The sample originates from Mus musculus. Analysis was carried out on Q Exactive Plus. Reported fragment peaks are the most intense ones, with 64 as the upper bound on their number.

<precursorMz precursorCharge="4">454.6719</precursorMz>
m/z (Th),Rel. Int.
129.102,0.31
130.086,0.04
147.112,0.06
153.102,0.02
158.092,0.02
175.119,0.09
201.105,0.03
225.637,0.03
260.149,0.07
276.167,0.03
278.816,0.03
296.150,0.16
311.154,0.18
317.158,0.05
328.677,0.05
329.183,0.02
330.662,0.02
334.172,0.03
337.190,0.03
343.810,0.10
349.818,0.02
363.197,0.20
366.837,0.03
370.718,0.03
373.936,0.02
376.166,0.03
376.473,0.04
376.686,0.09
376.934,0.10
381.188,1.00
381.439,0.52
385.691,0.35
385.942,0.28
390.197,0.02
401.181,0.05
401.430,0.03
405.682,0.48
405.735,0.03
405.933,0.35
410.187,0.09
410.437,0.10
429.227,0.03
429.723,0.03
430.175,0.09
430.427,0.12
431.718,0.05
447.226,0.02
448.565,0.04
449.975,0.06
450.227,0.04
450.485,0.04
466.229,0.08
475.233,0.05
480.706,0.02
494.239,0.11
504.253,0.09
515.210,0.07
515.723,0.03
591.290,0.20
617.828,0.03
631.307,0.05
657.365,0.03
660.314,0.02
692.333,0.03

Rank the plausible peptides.
RRHS[Phospho]HS[Phospho]HS[Phospho]PMSTR
Assignment confidence: firm, 99%
Competing matches: none found

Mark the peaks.
- y1-17, 158.092
- y1, 175.119
- b3^2, 225.637
- b4-98^2, 260.149
- y2, 276.167
- y5^2, 296.150
- b5-98^2, 328.677
- b5-98^2 13C, 329.183
- y6-98^2, 330.662
- y3, 363.197
- precursor-98^4, 430.175
- precursor-98^4 13C, 430.427
- b7-98^2, 480.706
- y4, 494.239
- y5, 591.290
- y6-98, 660.314

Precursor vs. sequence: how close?
Referenced to the computed m/z of 454.6719, the error is -0.1 ppm.

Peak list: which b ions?
b3.

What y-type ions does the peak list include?
y1, y2, y3, y4 and y5.

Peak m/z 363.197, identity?
What appears at m/z 363.197 is y3, namely the last 3 residues (STR), charge 1+.